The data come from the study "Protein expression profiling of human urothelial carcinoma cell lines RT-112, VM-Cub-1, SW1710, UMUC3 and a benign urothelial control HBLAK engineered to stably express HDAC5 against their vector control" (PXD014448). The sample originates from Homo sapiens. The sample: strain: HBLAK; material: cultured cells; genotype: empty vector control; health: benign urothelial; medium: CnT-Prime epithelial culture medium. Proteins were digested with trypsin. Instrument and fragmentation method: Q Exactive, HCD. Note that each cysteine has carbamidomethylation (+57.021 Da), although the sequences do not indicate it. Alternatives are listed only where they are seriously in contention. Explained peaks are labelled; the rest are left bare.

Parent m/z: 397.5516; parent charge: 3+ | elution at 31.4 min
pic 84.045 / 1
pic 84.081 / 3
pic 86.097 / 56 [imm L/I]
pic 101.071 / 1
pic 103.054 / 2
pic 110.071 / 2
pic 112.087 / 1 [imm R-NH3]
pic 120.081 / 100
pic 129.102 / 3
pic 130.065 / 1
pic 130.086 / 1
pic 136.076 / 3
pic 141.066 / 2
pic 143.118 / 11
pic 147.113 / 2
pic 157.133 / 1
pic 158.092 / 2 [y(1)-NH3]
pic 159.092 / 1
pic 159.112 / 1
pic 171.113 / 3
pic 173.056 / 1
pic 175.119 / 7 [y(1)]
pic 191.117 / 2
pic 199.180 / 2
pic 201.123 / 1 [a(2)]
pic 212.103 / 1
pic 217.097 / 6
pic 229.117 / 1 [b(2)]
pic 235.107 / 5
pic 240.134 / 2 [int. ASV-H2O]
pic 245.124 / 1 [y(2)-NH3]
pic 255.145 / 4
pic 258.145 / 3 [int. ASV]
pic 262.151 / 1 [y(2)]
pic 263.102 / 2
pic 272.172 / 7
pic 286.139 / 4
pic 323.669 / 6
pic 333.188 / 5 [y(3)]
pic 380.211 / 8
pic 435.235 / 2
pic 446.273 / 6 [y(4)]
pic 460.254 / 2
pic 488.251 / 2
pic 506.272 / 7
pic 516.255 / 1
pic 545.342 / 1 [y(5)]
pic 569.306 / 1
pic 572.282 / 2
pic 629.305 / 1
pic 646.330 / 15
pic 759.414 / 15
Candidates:
1) IDATSASVLASR [confident, 99%]
Theoretical neutral mass: 1189.6303 Da; Share of listed intensity explained: 27%; Cleavages seen: 6 of 11; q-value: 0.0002; Protein match: Protein disulfide-isomerase A4 (PDIA4, P13667); Location: 120-131; Neutral mass: 1189.633 Da; Residues whose order the peaks leave open: I1-D2, A3-S7